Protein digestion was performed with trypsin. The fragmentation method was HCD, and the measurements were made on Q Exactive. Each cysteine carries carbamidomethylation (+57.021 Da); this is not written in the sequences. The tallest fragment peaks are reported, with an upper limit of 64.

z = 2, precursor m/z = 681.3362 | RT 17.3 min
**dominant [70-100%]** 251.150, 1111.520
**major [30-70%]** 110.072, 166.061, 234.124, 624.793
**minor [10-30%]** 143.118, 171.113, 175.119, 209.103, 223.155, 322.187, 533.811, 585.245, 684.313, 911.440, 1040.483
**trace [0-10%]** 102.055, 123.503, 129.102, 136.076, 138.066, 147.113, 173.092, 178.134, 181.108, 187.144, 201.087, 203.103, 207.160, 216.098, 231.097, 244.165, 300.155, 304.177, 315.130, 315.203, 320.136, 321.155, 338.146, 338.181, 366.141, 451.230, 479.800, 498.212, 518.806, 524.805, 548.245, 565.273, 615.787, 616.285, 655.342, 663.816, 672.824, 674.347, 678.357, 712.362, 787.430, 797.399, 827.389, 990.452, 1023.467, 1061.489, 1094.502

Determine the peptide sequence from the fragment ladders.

The neutral mass of the precursor (m/z 681.3362, 2+) is 1360.658 Da.

y ladder from the C-terminus, baseline water + proton = 19.018:
y1 175.119: +156.101 = R
y2 338.181: +163.062 = Y
y3 498.212: +160.031 = C(+57.02)
y4 585.245: +87.033 = S
y5 684.313: +99.068 = V
y6 797.399: +113.086 = L/I
y7 911.440: +114.041 = N
y8 1040.483: +129.043 = E
y9 1111.520: +71.037 = A
From the last y ion to the intact peptide (MH+): 250.15 = a gap that could be H + L/I

b series read N-terminus first; origin at a proton (1.007):
b2 251.150: +250.143 = a gap that could be H + L/I
b3 322.187: +71.037 = A
b4 451.230: +129.043 = E
b5 565.273: +114.043 = N
b6 678.357: +113.084 = L/I

These steps get as far as [250.143]AENLVSCYR, leaving the gaps open. Any L could be I.

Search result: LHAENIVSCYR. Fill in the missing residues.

250.143 Da is LH, whose residues add up to 250.143.
Peptide mass: 1360.656 Da (calculated).

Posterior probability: 0.99
Peak labels: {"y1": 175.119, "y2": 338.181, "y3": 498.212, "y4": 585.245, "y5": 684.313, "y6": 797.399, "y7": 911.440, "y8": 1040.483, "y9": 1111.520, "y10²⁺": 624.793, "b2": 251.150, "b3": 322.187, "b4": 451.230, "b5": 565.273, "b6": 678.357, "y2-NH3": 321.155, "y9-NH3": 1094.502, "y10-H2O²⁺": 615.787, "y10-NH3²⁺": 616.285, "b3-H2O": 304.177, "b5-NH3": 548.245, "a2": 223.155, "precursor-NH3²⁺": 672.824, "internal AE-CO": 173.092, "internal HA-CO": 181.108, "internal AE": 201.087, "internal HA": 209.103, "internal AEN": 315.130, "internal HAE-H2O": 320.136, "internal HAE": 338.146, "imm E": 102.055, "imm H": 110.072, "imm Y": 136.076}